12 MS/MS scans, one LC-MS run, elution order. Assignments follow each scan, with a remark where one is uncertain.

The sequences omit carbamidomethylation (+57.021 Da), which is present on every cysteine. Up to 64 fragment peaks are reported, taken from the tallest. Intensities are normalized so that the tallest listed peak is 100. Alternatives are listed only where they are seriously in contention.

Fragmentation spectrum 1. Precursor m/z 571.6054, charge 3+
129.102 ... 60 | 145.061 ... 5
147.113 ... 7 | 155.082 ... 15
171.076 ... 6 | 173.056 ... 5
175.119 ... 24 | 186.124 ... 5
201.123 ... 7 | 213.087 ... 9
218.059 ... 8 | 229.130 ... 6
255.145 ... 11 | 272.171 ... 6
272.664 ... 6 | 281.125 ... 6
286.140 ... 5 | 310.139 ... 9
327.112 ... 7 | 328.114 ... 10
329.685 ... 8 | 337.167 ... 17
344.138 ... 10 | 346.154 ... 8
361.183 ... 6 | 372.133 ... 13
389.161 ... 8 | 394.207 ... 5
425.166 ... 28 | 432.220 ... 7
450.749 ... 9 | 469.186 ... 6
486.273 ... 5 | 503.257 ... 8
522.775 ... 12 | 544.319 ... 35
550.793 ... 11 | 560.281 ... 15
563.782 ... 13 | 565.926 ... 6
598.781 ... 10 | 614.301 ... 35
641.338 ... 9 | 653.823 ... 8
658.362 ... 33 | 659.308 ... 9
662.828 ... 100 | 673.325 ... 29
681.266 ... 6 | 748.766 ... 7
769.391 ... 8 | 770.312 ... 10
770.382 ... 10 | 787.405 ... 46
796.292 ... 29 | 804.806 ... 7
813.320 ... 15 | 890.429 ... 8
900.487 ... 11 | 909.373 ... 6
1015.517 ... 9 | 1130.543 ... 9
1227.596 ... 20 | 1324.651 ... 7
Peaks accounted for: 147.113 -> y1 | 544.319 -> y5 | 272.664 -> y5(2+) | 658.362 -> y6 | 329.685 -> y6(2+) | 787.405 -> y7 | 394.207 -> y7(2+) | 900.487 -> y8 | 450.749 -> y8(2+) | 1015.517 -> y9 | 1130.543 -> y10 | 1227.596 -> y11 | 614.301 -> y11(2+) | 1324.651 -> y12 | 662.828 -> y12(2+) | 229.130 -> b2 | 389.161 -> b3 | 813.320 -> b7 | 129.102 -> y1-H2O | 641.338 -> y6-NH3 | 769.391 -> y7-H2O | 770.382 -> y7-NH3 | 653.823 -> y12-H2O(2+) | 372.133 -> b3-NH3 | 469.186 -> b4-NH3 | 681.266 -> b6-NH3 | 796.292 -> b7-NH3 | 909.373 -> b8-NH3 | 565.926 -> precursor-NH3(3+) | 145.061 -> internal-GS | 213.087 -> internal-PD | 218.059 -> internal-GC | 310.139 -> internal-PPD | 328.114 -> internal-PDD | 425.166 -> internal-PPDD
Candidate: [Carbamyl]-KGCPPDDIENPRGSK, 0.99
Elemental formula: C69H113N23O26S; Bond coverage: 10 of 14; Protein match: Integrin beta-1 (ITGB1, P05556)

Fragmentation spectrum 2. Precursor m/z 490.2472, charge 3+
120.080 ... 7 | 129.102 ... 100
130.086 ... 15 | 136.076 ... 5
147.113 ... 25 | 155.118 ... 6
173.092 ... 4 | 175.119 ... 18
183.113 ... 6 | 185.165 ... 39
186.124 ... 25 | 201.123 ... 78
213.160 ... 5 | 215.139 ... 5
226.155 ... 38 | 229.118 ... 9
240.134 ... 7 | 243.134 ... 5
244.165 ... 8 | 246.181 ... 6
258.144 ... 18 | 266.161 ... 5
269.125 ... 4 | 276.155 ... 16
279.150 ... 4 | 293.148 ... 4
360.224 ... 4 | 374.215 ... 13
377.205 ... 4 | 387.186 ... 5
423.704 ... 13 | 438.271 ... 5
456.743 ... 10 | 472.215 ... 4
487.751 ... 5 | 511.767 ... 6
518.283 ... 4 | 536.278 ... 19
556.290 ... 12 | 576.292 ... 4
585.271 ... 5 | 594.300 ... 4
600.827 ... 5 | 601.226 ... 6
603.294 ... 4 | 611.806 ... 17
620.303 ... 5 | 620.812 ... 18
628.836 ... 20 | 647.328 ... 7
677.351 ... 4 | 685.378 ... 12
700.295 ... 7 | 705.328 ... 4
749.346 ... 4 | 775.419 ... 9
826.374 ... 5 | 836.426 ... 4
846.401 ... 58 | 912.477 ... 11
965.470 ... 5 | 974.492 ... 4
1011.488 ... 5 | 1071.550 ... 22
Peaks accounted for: 147.113 -> y1 | 276.155 -> y2 | 518.283 -> y4 | 647.328 -> y5 | 775.419 -> y6 | 912.477 -> y7 | 456.743 -> y7(2+) | 556.290 -> y9(2+) | 620.812 -> y10(2+) | 677.351 -> y11(2+) | 229.118 -> b2 | 129.102 -> y1-H2O | 130.086 -> y1-NH3 | 258.144 -> y2-H2O | 387.186 -> y3-H2O | 511.767 -> y8-H2O(2+) | 611.806 -> y10-H2O(2+) | 201.123 -> a2
Candidate: N[Deamidated]LEAQHKELEEK, 0.99
Elemental formula: C62H101N17O24; Bond coverage: 9 of 11; Protein match: Septin-7 (SEPTIN7, Q16181)

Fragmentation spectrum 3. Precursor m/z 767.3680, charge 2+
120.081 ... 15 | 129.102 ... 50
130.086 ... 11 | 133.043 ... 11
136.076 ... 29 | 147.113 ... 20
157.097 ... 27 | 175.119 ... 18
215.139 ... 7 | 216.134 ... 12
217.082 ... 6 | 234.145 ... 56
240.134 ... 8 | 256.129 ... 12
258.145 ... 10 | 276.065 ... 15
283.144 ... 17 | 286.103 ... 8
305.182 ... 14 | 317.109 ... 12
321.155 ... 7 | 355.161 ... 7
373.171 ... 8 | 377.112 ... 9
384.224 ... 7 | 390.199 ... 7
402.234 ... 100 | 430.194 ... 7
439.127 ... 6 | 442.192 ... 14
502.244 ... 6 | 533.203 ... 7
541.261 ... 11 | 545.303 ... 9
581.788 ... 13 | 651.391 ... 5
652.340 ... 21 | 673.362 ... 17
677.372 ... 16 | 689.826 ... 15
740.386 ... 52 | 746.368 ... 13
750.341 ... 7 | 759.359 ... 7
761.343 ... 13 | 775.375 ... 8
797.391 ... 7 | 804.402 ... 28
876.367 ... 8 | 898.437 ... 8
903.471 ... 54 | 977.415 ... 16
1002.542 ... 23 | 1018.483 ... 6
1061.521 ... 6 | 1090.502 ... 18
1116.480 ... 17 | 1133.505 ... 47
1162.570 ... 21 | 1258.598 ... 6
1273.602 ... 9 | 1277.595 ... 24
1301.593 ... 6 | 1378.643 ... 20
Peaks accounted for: 147.113 -> y1 | 234.145 -> y2 | 305.182 -> y3 | 402.234 -> y4 | 673.362 -> y6 | 804.402 -> y7 | 903.471 -> y8 | 1002.542 -> y9 | 1162.570 -> y10 | 581.788 -> y10(2+) | 1277.595 -> y11 | 1378.643 -> y12 | 689.826 -> y12(2+) | 129.102 -> y1-H2O | 130.086 -> y1-NH3 | 216.134 -> y2-H2O | 384.224 -> y4-H2O | 217.082 -> internal-TD | 256.129 -> internal-PAS | 276.065 -> internal-DC | 377.112 -> internal-TDC | 502.244 -> internal-VMRD | 133.043 -> imm. C(cam)
Candidate: [Acetyl]-LTDCVVMRDPASK, 0.90
Elemental formula: C63H108N18O22S2; Bond coverage: 11 of 12; Protein match: Heterogeneous nuclear ribonucleoproteins A2/B1 (HNRNPA2B1, P22626)

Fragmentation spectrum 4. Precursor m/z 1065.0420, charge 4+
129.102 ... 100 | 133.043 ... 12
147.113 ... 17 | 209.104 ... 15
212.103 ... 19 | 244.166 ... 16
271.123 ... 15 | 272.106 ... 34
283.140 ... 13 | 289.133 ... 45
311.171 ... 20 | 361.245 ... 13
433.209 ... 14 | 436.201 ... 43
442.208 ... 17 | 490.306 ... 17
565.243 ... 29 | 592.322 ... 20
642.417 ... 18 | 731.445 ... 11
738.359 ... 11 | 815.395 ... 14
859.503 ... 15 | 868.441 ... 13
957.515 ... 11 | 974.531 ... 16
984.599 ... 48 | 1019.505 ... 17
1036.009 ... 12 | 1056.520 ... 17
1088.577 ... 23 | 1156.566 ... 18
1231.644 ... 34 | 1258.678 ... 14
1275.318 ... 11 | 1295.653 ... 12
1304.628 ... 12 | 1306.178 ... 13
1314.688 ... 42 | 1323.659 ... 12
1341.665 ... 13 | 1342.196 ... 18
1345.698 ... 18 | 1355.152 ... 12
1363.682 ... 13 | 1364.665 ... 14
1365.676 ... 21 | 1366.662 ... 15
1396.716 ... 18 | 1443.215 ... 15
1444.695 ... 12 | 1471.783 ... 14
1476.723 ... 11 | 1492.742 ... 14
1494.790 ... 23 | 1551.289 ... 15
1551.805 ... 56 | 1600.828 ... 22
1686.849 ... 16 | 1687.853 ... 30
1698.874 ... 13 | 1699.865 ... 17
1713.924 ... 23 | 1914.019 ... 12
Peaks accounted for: 147.113 -> y1 | 361.245 -> y3 | 642.417 -> y6 | 984.599 -> y8 | 1471.783 -> y12 | 1600.828 -> y13 | 1713.924 -> y14 | 1914.019 -> y16 | 957.515 -> y16(2+) | 1314.688 -> y23(2+) | 1551.289 -> y27(2+) | 1231.644 -> y32(3+) | 289.133 -> b2 | 436.201 -> b3 | 565.243 -> b4 | 1019.505 -> b8 | 1156.566 -> b9 | 815.395 -> b13(2+) | 1036.009 -> b18(2+) | 129.102 -> y1-H2O | 1306.178 -> y23-NH3(2+) | 271.123 -> b2-H2O | 272.106 -> b2-NH3 | 133.043 -> a1 | 212.103 -> internal-PN | 311.171 -> internal-PNV | 592.322 -> internal-PPLFH
Candidate: CKFEPPLFHPNVYPSGTVCLSILEEDKDWRPAITIK, 0.90
Elemental formula: C195H298N48O55S2; Bond coverage: 15 of 35; Protein match: SUMO-conjugating enzyme UBC9 (UBE2I, P63279)

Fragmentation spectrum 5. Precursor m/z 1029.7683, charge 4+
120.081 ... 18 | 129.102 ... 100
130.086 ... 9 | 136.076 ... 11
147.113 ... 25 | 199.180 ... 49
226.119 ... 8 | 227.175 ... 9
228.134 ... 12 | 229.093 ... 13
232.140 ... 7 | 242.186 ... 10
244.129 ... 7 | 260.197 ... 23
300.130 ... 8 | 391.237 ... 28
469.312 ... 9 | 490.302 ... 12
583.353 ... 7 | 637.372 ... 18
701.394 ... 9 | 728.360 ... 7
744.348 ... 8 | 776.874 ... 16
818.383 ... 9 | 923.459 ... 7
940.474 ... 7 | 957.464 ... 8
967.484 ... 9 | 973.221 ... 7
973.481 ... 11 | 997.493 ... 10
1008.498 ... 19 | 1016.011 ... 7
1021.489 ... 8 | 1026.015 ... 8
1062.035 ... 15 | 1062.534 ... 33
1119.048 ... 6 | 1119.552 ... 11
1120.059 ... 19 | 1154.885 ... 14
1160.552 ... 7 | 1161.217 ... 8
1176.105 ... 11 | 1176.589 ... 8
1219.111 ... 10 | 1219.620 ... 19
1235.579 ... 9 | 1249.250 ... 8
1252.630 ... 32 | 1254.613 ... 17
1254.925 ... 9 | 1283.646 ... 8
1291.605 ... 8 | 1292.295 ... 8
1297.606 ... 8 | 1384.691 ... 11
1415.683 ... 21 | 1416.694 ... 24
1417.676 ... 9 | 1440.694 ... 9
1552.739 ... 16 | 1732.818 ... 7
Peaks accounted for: 147.113 -> y1 | 260.197 -> y2 | 391.237 -> y3 | 490.302 -> y4 | 637.372 -> y5 | 967.484 -> y8 | 1252.630 -> y11 | 1415.683 -> y12 | 1552.739 -> y13 | 776.874 -> y13(2+) | 1062.035 -> y19(2+) | 1119.048 -> y20(2+) | 1219.111 -> y22(2+) | 227.175 -> b2 | 469.312 -> b4 | 583.353 -> b5 | 1235.579 -> b11 | 129.102 -> y1-H2O | 130.086 -> y1-NH3 | 242.186 -> y2-H2O | 940.474 -> b9-NH3 | 1417.676 -> b13-H2O | 199.180 -> a2 | 228.134 -> internal-IN | 229.093 -> internal-NN | 244.129 -> internal-DK | 300.130 -> internal-NNA | 120.081 -> imm. F | 136.076 -> imm. Y | 1062.534 -> y19(2+) 13C | 1119.552 -> y20(2+) 13C | 1120.059 -> y20(2+) 13C2 | 1219.620 -> y22(2+) 13C | 1416.694 -> y12 13C
Candidate: LIKNNASTDYDLSDKSINPLGGFVHYGEVTNDFVMLK with an M+1 precursor, 0.70 or LIKNNASTDYDLSDKSIN[Deamidated]PLGGFVHYGEVTNDFVMLK, 0.20
Protein match: Large ribosomal subunit protein uL3 (RPL3, P39023)

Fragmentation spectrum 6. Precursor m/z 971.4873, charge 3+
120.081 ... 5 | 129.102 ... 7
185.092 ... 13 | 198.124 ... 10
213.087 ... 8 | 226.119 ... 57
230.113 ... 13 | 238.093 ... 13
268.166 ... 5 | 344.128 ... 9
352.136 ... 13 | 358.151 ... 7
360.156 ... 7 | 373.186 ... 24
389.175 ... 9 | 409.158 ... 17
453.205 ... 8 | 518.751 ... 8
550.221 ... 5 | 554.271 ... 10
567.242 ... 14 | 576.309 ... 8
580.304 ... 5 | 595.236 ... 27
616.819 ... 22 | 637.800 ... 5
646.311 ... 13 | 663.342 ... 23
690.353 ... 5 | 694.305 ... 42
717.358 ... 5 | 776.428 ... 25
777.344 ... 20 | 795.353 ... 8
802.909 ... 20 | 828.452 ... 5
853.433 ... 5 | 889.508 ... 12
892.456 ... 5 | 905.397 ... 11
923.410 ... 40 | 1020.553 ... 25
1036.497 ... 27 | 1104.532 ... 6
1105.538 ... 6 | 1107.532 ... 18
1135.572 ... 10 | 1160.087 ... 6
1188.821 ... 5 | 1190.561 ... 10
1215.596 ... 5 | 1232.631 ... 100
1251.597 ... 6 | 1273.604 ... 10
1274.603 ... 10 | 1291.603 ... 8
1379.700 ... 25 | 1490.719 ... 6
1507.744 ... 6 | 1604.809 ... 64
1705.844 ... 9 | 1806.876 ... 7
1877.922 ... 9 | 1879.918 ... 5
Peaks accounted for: 576.309 -> y5 | 663.342 -> y6 | 776.428 -> y7 | 889.508 -> y8 | 1020.553 -> y9 | 1135.572 -> y10 | 1232.631 -> y11 | 616.819 -> y11(2+) | 1379.700 -> y12 | 690.353 -> y12(2+) | 1507.744 -> y13 | 1604.809 -> y14 | 802.909 -> y14(2+) | 1705.844 -> y15 | 853.433 -> y15(2+) | 1877.922 -> y17 | 129.102 -> y1-H2O | 646.311 -> y6-NH3 | 1215.596 -> y11-NH3 | 1490.719 -> y13-NH3 | 905.397 -> b8-NH3 | 453.205 -> b8-NH3(2+) | 1190.561 -> b11-NH3 | 1291.603 -> b12-NH3 | 185.092 -> internal-PD-CO | 198.124 -> internal-PQ-CO | 213.087 -> internal-PD | 226.119 -> internal-PQ | 230.113 -> internal-TQ | 344.128 -> internal-PDM | 358.151 -> internal-NGW | 360.156 -> internal-FPD | 373.186 -> internal-PQF | 120.081 -> imm. F
Candidate: [Acetyl]-GHNGWVTQIATTPQFPDMILSASRDK, 0.99
Elemental formula: C128H198N36O40S; Bond coverage: 12 of 25; Protein match: Small ribosomal subunit protein RACK1 (RACK1, P63244)

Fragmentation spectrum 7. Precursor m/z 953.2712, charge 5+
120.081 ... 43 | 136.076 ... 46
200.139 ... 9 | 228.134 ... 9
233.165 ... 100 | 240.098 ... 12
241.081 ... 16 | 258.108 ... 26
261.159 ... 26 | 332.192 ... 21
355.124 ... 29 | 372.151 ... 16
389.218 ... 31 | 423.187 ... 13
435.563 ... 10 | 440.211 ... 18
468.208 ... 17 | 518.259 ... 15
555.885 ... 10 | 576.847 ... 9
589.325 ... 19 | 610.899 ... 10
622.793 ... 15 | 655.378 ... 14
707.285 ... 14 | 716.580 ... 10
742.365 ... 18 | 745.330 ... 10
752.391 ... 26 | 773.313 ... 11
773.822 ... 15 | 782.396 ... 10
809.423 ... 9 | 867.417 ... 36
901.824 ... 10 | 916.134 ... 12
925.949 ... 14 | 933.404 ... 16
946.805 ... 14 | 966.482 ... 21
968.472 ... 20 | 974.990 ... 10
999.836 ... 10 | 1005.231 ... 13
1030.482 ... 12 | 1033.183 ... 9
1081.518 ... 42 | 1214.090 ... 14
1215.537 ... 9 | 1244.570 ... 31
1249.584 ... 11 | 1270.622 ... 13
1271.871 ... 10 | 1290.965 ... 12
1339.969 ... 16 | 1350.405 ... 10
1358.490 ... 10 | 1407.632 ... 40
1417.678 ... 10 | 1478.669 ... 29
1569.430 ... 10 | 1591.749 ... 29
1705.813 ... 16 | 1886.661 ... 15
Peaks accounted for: 332.192 -> y3 | 589.325 -> y5 | 752.391 -> y6 | 867.417 -> y7 | 966.482 -> y8 | 1081.518 -> y9 | 1244.570 -> y10 | 622.793 -> y10(2+) | 1407.632 -> y11 | 1478.669 -> y12 | 1591.749 -> y13 | 261.159 -> b2 | 389.218 -> b3 | 518.259 -> b4 | 200.139 -> y2-H2O | 1249.584 -> b21-H2O(2+) | 233.165 -> a2 | 228.134 -> internal-NI | 240.098 -> internal-QE-H2O | 258.108 -> internal-QE | 372.151 -> internal-QEN | 120.081 -> imm. F | 136.076 -> imm. Y
Candidate: FIQENIFGICPHMTEDNKDLIQGKDLLIAYYDVDYEKNAK with an M+1 precursor, 0.85 or another sequence or form, 0.15
Elemental formula: C214H326N52O67S2; Bond coverage: 13 of 39; Protein match: Protein disulfide-isomerase A3 (PDIA3, P30101)

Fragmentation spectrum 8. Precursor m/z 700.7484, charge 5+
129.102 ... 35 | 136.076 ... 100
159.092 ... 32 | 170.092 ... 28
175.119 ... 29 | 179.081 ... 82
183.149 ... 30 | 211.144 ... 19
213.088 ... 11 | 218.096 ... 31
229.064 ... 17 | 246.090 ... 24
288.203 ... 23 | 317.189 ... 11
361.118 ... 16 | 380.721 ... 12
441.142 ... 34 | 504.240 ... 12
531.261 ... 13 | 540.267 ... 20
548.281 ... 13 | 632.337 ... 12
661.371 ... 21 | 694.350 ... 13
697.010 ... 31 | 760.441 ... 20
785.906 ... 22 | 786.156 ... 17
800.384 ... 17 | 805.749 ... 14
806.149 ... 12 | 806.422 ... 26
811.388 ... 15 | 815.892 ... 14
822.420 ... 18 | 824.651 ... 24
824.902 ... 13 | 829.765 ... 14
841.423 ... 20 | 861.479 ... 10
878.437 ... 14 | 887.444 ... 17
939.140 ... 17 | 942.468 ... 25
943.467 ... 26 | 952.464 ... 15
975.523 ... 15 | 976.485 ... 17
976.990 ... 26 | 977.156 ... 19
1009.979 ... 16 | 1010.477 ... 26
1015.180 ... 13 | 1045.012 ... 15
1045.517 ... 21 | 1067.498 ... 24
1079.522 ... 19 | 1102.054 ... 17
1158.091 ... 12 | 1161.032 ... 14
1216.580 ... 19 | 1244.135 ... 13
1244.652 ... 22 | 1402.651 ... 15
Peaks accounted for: 175.119 -> y1 | 504.240 -> y4 | 632.337 -> y5 | 976.485 -> y16(2+) | 1045.012 -> y17(2+) | 697.010 -> y17(3+) | 1158.091 -> y19(2+) | 1244.135 -> y21(2+) | 829.765 -> y21(3+) | 939.140 -> y24(3+) | 977.156 -> y25(3+) | 246.090 -> b2 | 361.118 -> b3 | 229.064 -> b2-NH3 | 441.142 -> b4-NH3 | 218.096 -> a2 | 159.092 -> imm. W | 976.990 -> y16(2+) 13C | 1045.517 -> y17(2+) 13C
Candidate: NMDPLNDNVATLLHQ[Deamidated]SSDRFVAELWKDVDR, 0.70 or NMDPLNDNVATLLHQSSDRFVAELWKDVDR with an M+1 precursor, 0.20
Protein match: Myosin-10 (MYH10, P35580)

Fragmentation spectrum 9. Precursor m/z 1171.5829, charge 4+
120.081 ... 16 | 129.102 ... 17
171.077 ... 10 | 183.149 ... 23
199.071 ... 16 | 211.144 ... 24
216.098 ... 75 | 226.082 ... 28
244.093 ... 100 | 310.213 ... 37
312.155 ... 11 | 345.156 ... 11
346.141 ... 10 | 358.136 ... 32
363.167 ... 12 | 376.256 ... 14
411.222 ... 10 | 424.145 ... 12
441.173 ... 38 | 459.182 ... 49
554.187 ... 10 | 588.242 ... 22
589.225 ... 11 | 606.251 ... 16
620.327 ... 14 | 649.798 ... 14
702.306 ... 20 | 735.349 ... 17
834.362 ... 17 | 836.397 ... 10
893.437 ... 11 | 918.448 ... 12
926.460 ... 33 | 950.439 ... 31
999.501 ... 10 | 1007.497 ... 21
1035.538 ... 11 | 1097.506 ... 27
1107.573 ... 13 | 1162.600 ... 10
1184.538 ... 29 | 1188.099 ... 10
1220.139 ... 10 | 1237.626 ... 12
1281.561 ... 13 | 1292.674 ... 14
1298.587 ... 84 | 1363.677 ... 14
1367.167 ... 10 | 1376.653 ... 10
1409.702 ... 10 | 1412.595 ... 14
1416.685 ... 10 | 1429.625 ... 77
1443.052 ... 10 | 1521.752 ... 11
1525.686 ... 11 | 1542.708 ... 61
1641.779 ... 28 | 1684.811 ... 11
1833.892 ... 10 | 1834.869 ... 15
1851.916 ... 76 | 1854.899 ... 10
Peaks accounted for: 376.256 -> y3 | 620.327 -> y5 | 735.349 -> y6 | 836.397 -> y7 | 950.439 -> y8 | 1097.506 -> y9 | 1184.538 -> y10 | 1298.587 -> y11 | 649.798 -> y11(2+) | 1429.625 -> y12 | 1542.708 -> y13 | 1641.779 -> y14 | 1851.916 -> y16 | 926.460 -> y16(2+) | 244.093 -> b2 | 358.136 -> b3 | 459.182 -> b4 | 606.251 -> b5 | 834.362 -> b7 | 129.102 -> y1-H2O | 1281.561 -> y11-NH3 | 1412.595 -> y12-NH3 | 1525.686 -> y13-NH3 | 1833.892 -> y16-H2O | 1834.869 -> y16-NH3 | 226.082 -> b2-H2O | 441.173 -> b4-H2O | 588.242 -> b5-H2O | 589.225 -> b5-NH3 | 702.306 -> b6-NH3 | 216.098 -> a2 | 183.149 -> internal-PL-CO | 211.144 -> internal-PL | 310.213 -> internal-VPL | 312.155 -> internal-DVP | 345.156 -> internal-NTF-H2O | 363.167 -> internal-NTF | 120.081 -> imm. F
Candidate: NENTFLDLTVQQIEHLNKTYNTDVPLVLMNSFNTDEDTKK with an M+1 precursor, 0.55 or NENTFLDLTVQQIEHLN[Deamidated]KTYNTDVPLVLMNSFNTDEDTKK, 0.10 or NENTFLDLTVQQIEHLNKTYN[Deamidated]TDVPLVLMNSFNTDEDTKK, 0.10 or NENTFLDLTVQ[Deamidated]QIEHLNKTYNTDVPLVLMNSFNTDEDTKK, 0.10 or another sequence or form, 0.15

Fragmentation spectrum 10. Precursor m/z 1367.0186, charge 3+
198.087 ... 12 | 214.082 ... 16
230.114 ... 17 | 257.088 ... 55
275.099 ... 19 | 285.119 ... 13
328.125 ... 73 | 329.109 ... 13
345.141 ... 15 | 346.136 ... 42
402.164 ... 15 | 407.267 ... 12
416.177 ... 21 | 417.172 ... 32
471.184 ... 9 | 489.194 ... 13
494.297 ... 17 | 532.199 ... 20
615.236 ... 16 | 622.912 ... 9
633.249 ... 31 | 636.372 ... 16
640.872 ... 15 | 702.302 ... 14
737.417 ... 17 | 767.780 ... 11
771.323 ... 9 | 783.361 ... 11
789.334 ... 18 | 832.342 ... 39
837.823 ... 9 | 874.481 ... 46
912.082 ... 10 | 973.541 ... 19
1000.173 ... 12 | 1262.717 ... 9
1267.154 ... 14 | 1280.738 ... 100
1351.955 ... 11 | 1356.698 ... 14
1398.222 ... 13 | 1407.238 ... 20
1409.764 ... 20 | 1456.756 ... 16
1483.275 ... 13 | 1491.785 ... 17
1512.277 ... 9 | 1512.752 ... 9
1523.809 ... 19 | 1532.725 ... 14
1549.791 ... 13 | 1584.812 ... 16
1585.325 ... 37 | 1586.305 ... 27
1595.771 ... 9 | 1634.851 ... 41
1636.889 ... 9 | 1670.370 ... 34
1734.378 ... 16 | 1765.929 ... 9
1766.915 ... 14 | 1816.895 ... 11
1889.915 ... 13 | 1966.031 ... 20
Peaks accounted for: 407.267 -> y3 | 494.297 -> y4 | 636.372 -> y6 | 737.417 -> y7 | 874.481 -> y8 | 973.541 -> y9 | 1280.738 -> y12 | 640.872 -> y12(2+) | 1409.764 -> y13 | 1523.809 -> y14 | 1636.889 -> y15 | 1765.929 -> y16 | 1966.031 -> y18 | 1491.785 -> y27(2+) | 1584.812 -> y29(2+) | 275.099 -> b3 | 346.136 -> b4 | 417.172 -> b5 | 532.199 -> b6 | 633.249 -> b7 | 832.342 -> b9 | 1262.717 -> y12-H2O | 1398.222 -> y25-NH3(2+) | 1483.275 -> y27-NH3(2+) | 257.088 -> b3-H2O | 328.125 -> b4-H2O | 615.236 -> b7-H2O | 230.114 -> internal-TQ | 345.141 -> internal-DTQ | 416.177 -> internal-ADTQ | 1585.325 -> y29(2+) 13C
Candidate: [Carbamyl]-SGSAADTQAVADAVTYQLGFHSIELNEPPLVHTAASLFK, 0.99
Elemental formula: C182H280N48O60; Bond coverage: 20 of 38; Protein match: Proteasome subunit beta type-6 (PSMB6, P28072)

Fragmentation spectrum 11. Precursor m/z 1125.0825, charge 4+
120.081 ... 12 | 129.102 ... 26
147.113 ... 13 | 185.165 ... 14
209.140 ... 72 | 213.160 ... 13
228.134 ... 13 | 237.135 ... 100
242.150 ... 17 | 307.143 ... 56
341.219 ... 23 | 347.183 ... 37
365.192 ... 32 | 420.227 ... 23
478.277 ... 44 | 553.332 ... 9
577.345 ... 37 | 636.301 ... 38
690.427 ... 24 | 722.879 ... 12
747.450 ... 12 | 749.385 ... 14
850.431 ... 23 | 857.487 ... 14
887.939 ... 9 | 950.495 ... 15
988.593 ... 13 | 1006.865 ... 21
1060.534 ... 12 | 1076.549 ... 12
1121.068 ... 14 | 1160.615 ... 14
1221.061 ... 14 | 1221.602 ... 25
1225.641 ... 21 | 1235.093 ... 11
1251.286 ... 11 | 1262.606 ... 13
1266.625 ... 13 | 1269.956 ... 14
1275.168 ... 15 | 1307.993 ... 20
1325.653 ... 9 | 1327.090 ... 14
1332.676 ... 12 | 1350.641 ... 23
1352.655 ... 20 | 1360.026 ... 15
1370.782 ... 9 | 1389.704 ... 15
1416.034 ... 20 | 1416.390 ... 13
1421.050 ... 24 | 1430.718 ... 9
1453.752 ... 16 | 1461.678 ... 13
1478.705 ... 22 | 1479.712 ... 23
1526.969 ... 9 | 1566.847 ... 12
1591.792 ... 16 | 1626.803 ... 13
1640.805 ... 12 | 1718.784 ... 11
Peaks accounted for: 147.113 -> y1 | 307.143 -> y2 | 420.227 -> y3 | 636.301 -> y5 | 749.385 -> y6 | 850.431 -> y7 | 1221.602 -> y11 | 1478.705 -> y13 | 1591.792 -> y14 | 1640.805 -> y28(2+) | 1453.752 -> y38(3+) | 237.135 -> b2 | 365.192 -> b3 | 478.277 -> b4 | 577.345 -> b5 | 690.427 -> b6 | 747.450 -> b7 | 988.593 -> b9 | 1160.615 -> b20(2+) | 1006.865 -> b26(3+) | 129.102 -> y1-H2O | 1060.534 -> y9-NH3 | 1461.678 -> y13-NH3 | 347.183 -> b3-H2O | 209.140 -> a2 | 185.165 -> internal-LV-CO | 213.160 -> internal-LV | 228.134 -> internal-VQ | 242.150 -> internal-QL | 341.219 -> internal-VQL | 1479.712 -> y13 13C
Candidate: HVQLVLGQLIDENYLDRLAEEVNDKLQESGQVTISELCK with an M+1 precursor, 0.80 or HVQLVLGQLIDEN[Deamidated]YLDRLAEEVNDKLQESGQVTISELCK, 0.05 or another sequence or form, 0.15
Protein match: E3 UFM1-protein ligase 1 (UFL1, O94874)

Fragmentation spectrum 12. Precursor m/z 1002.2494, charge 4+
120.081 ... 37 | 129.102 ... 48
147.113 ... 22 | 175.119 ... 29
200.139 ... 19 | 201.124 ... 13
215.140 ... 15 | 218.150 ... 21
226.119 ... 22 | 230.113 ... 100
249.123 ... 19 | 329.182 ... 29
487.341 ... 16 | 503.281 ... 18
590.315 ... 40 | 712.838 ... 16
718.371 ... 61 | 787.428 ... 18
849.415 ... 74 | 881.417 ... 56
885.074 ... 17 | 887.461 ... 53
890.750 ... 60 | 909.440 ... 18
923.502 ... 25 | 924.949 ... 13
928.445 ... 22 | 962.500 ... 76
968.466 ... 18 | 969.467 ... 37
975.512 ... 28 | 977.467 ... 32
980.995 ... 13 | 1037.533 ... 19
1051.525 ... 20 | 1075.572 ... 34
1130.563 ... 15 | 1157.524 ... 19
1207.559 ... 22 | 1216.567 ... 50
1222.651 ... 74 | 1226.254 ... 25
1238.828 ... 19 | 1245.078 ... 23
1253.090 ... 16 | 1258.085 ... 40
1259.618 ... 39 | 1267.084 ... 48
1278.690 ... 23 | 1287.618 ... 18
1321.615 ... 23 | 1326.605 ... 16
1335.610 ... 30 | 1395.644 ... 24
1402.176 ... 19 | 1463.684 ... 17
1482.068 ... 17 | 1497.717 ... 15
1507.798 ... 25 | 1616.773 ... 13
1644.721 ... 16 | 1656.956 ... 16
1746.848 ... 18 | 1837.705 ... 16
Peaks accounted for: 147.113 -> y1 | 218.150 -> y2 | 503.281 -> y5 | 590.315 -> y6 | 718.371 -> y8 | 849.415 -> y9 | 962.500 -> y10 | 1075.572 -> y11 | 1222.651 -> y12 | 787.428 -> y15(2+) | 1226.254 -> y33(3+) | 230.113 -> b2 | 329.182 -> b3 | 1746.848 -> b15 | 909.440 -> b16(2+) | 1216.567 -> b21(2+) | 1267.084 -> b22(2+) | 1335.610 -> b23(2+) | 890.750 -> b23(3+) | 928.445 -> b24(3+) | 977.467 -> b25(3+) | 129.102 -> y1-H2O | 200.139 -> y2-H2O | 201.124 -> y2-NH3 | 1207.559 -> b21-H2O(2+) | 1258.085 -> b22-H2O(2+) | 1326.605 -> b23-H2O(2+) | 120.081 -> imm. F
Candidate: TQVCGILREELFQGDAFHQSDTHIFIIMGASGDLAK with an M+1 precursor, 0.90
Elemental formula: C176H274N48O55S2; Bond coverage: 16 of 35; Protein match: Glucose-6-phosphate 1-dehydrogenase (G6PD, P11413)

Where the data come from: Organism of origin: Homo sapiens. Experimental condition: clinical group: histologically normal; time: fetal; material: testis; extract: basic reversed-phase peptide fractionation; method: basic reversed-phase fractionation, LTQ Orbitrap Elite; fraction: 01. Peptides were produced with trypsin as the protease. The peptide ions were fragmented by HCD.